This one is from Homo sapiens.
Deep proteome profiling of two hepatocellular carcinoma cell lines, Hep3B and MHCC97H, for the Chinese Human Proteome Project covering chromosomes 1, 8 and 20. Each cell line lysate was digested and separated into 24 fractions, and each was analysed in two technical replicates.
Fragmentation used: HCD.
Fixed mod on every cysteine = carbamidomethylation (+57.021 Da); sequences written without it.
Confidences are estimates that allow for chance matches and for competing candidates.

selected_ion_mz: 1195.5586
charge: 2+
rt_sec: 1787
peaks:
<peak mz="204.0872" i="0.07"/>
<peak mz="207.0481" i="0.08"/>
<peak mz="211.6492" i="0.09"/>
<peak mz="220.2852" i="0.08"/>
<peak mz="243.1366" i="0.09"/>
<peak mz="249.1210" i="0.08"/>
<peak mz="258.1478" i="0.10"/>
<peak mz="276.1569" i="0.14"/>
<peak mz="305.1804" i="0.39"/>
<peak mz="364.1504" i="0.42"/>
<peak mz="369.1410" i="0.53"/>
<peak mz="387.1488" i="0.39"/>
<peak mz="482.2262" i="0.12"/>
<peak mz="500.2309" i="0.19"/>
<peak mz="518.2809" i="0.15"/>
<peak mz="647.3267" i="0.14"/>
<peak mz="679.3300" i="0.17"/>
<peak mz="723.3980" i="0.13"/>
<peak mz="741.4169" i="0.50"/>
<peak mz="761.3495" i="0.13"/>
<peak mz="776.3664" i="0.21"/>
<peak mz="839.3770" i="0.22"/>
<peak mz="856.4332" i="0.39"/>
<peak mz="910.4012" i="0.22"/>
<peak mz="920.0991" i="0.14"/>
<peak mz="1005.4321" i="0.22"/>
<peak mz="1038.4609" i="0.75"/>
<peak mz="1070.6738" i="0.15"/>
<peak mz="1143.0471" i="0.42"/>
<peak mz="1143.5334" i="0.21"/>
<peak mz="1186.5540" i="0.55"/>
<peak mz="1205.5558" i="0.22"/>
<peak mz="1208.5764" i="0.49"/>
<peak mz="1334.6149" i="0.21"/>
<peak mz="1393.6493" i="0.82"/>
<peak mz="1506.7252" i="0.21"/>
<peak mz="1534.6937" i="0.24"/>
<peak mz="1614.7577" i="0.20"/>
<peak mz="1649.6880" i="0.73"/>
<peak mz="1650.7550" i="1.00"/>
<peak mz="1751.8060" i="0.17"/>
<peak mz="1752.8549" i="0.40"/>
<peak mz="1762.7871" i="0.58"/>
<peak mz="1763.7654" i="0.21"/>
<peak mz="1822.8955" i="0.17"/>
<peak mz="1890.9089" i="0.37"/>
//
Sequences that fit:
1. EEQLKIDEAESLNDEELEEK (99%)
Formula: C99H160N24O44; Theoretical neutral mass: 2389.1020 Da; Precursor error: +0.3 ppm; Species: Homo sapiens; Neutral mass: 2389.103 Da; Order taken from the database: E1-Q3, E8-A9, S11-L12, N13-D14, L17-E18, E19-K20
Fragment annotation: 1649.6880 y14; 1762.7871 y15; 1186.5540 prec-H2O++; 369.1410 b3-H2O; 741.4169 b6; 856.4332 b7; 387.1488 b3; 1890.9089 y16; 1534.6937 y13; 1205.5558 y10; 1005.4321 y8; 776.3664 y6; 1334.6149 y11; 1614.7577 b14; 500.2309 b4; 518.2809 y4; 647.3267 y5; 276.1569 y2; 723.3980 b6-H2O; 482.2262 b4-H2O; 258.1478 y2-H2O; 243.1366 internal-EL